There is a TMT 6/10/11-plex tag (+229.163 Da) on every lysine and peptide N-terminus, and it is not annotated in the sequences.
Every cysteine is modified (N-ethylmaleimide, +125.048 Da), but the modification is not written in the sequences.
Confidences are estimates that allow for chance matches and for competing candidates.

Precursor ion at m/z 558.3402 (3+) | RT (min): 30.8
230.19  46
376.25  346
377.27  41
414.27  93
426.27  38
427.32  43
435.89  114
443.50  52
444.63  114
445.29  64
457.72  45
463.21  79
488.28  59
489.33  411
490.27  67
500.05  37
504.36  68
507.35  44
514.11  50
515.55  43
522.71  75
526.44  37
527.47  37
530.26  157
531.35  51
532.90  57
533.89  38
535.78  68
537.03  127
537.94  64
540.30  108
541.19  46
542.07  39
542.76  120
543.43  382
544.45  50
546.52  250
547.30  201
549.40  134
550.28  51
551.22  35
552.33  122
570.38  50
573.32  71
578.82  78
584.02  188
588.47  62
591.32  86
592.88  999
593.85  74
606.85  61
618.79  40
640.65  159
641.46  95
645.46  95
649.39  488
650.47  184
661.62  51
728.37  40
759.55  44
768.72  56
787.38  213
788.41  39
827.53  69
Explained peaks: 376.25 [y1], 489.33 [y2], 588.47 [y3], 645.46 [y4], 759.55 [y5], 728.37 [b6], 827.53 [b7], 543.43 [b10^2], 592.88 [b11^2], 649.39 [b12^2], 549.40 [y9-H2O^2], 540.30 [b4-H2O], 584.02 [b11-H2O^2], 640.65 [b12-H2O^2], 530.26 [a4], 414.27 [b2 or b7^2], 552.33 [prec-H2O^3], 377.27 [y1 isotope], 490.27 [y2 isotope], 541.19 [b4-H2O isotope]
First choice: SPGSVAVSNGVIK (confidence 99%)
Modifications: only the fixed ones
Matched intensity: 55%
Cleavages seen: 7 of 12
Taxon: Mus musculus

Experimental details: The biological source of the sample is Mus musculus. The protease used was trypsin. The fragmentation method was CID, and the measurements were made on LTQ Orbitrap Velos. Fragments were measured at unit resolution, so match them within 0.5 m/z.